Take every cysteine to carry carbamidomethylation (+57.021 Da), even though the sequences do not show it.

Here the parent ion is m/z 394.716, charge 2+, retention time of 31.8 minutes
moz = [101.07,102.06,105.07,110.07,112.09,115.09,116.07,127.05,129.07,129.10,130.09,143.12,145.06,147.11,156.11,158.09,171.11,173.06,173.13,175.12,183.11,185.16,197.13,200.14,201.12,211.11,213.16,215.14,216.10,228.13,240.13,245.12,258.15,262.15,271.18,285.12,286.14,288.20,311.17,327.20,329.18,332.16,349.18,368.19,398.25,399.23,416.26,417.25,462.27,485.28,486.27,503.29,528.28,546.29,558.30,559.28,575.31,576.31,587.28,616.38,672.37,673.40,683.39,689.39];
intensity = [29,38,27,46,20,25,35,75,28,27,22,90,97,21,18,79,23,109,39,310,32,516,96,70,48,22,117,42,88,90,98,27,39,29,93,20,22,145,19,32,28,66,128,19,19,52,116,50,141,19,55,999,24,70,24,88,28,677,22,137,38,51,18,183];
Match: DGLSQIR, 0.99
Modifications: none | Formula: C32H57N11O12 | Intensity explained: 42% | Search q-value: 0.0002 | Neutral mass: 787.417 Da | Residues whose order the peaks leave open: none
Fragment ions:
101.07 → immonium Q
112.09 → immonium R-NH3
145.06 → a2
158.09 → y1-NH3
173.06 → b2
175.12 → y1
258.15 → a3
271.18 → y2-NH3
286.14 → b3
288.20 → y2
311.17 → LSQ-H2O internal
329.18 → LSQ internal
398.25 → y3-H2O
399.23 → y3-NH3
416.26 → y3
485.28 → y4-H2O
486.27 → y4-NH3
503.29 → y4
616.38 → y5
673.40 → y6
Probably co-isolated: VLNLSSR (2+, m/z 394.73): b2 213.16, y2 262.15, b3 327.20, y3 349.18, y4 462.27, y5 576.31, y6 689.39

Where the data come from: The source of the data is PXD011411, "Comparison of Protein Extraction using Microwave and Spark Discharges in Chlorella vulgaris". This one is from Chlorella vulgaris. Pellets bead-homogenised in TRIS/NaCl/TCEP buffer with CHAPS rinse; acetone precipitation, TCEP reduction, iodoacetamide alkylation, trypsin digestion, C18 stage-tip desalting; nano-LC reversed-phase C18 245 min gradient on Q Exactive, DDA Top10 HCD, label-free. The sample: material: whole cells; treatment: spark discharge; extract: pellet; time: directly processed. Enzyme: trypsin. Fragmentation: HCD; instrument: Q Exactive.